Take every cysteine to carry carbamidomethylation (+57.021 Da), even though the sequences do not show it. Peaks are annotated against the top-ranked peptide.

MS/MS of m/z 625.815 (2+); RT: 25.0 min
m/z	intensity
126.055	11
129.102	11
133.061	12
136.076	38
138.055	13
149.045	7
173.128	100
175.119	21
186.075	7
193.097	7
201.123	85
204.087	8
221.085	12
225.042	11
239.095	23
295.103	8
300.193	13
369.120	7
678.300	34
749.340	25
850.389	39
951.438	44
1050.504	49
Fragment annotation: 173.128 -> a2, 175.119 -> y1, 201.123 -> b2, 300.193 -> b3, 678.300 -> y6, 749.340 -> y7, 850.389 -> y8, 951.438 -> y9, 1050.504 -> y10
Candidate sequences:
1) TVVTTAGTTEDR: 99%
PTMs: none | Molecular formula: C50H87N15O22 | Explained intensity: 70% | Precursor neutral mass: 1249.615 Da | Order not fixed by the main ion series: T1-V2, G7-D11

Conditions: Protease: trypsin. The spectra come from Q Exactive HF, and fragmentation was by HCD.